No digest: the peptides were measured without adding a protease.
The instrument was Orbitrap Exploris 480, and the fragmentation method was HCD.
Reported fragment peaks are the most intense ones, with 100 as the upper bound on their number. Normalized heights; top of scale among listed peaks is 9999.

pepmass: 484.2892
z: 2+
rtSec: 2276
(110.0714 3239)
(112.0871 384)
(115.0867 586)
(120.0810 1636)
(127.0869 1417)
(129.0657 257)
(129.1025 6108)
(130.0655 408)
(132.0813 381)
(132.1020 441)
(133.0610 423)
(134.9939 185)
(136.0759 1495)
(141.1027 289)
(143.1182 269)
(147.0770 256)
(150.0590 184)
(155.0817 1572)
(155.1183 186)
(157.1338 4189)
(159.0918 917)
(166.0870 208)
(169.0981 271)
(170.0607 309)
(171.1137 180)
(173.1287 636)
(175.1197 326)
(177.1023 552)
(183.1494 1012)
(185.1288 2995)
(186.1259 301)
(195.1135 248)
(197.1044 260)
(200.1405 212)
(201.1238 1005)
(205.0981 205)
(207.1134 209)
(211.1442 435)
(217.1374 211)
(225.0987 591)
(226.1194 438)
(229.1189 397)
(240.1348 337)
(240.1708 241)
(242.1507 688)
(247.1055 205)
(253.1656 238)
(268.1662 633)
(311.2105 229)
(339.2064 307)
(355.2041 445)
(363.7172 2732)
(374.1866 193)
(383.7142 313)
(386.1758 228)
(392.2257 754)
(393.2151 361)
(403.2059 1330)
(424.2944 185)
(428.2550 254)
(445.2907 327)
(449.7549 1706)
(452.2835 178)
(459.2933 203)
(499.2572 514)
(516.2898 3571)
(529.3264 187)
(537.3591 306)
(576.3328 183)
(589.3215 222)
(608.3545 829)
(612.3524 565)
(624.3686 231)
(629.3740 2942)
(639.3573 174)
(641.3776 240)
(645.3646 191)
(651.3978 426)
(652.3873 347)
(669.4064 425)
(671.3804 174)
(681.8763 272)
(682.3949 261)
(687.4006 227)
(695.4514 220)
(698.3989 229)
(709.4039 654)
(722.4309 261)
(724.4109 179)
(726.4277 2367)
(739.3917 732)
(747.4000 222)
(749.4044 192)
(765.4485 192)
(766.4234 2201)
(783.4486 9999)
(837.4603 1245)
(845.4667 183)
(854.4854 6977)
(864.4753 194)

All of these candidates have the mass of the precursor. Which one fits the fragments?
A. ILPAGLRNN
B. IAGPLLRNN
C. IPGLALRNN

Choice B (IAGPLLRNN). Tally of matched b and y ions: 6 for A, 14 for B and 8 for C.

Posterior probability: 0.99
Fragment annotation: [(112.0871, "R-NH3 immonium"), (127.0869, "int GP-CO"), (129.0657, "int AG"), (133.0610, "y1+"), (155.0817, "int GP"), (157.1338, "a2+"), (183.1494, "int PL-CO"), (185.1288, "b2+"), (211.1442, "int PL"), (226.1194, "int AGP"), (242.1507, "b3+"), (247.1055, "y2+"), (268.1662, "int GPL"), (311.2105, "a4+"), (339.2064, "b4+"), (355.2041, "y6-NH3++"), (363.7172, "y6++"), (383.7142, "y7-NH3++"), (386.1758, "y3-NH3+"), (392.2257, "y7++"), (403.2059, "y3+"), (424.2944, "a5+"), (452.2835, "b5+"), (516.2898, "y4+"), (612.3524, "y5-NH3+"), (629.3740, "y5+"), (709.4039, "y6-NH3+"), (726.4277, "y6+"), (766.4234, "y7-NH3+"), (783.4486, "y7+"), (837.4603, "y8-NH3+"), (854.4854, "y8+")]